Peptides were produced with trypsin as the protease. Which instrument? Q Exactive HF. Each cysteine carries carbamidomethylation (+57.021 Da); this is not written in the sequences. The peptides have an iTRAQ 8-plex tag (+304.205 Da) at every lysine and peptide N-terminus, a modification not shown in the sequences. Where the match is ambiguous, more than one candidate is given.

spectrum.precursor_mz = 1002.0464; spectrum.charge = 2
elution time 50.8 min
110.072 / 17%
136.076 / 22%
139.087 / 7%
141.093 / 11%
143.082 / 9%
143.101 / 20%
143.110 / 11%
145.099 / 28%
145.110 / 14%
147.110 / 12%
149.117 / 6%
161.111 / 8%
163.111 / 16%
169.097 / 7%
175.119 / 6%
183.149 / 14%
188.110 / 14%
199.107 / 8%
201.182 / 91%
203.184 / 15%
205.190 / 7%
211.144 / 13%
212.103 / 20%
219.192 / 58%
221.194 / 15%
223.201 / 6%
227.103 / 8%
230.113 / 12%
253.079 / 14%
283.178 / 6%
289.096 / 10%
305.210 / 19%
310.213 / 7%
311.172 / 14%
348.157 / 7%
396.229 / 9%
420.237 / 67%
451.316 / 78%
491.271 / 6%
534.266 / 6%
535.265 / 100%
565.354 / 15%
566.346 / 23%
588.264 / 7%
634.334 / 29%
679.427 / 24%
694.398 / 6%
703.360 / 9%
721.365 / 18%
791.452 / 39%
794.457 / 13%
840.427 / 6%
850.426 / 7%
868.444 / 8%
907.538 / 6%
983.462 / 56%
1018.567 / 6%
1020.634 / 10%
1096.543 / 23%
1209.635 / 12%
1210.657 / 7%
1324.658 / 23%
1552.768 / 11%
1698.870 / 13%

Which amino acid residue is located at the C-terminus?
Lysine [K].

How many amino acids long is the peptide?
12 residues in total.

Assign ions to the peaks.
y1 451.316 | y2 566.346 | y3 679.427 | y4 794.457 | y5 907.538 | y6 1020.634 | b1 420.237 | b2 535.265 | b3 634.334 | b4 721.365 | b5 868.444 | b6 983.462 | b7 1096.543 | b8 1209.635 | b9 1324.658 | b11 1552.768 | b4-H2O 703.360 | b5-H2O 850.426 | cleaved tag 305.210

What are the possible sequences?
1) DDVSFDLIDIDK | 99%

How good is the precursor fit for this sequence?
That is an error of +3.1 ppm, since the calculated m/z is 1002.0433.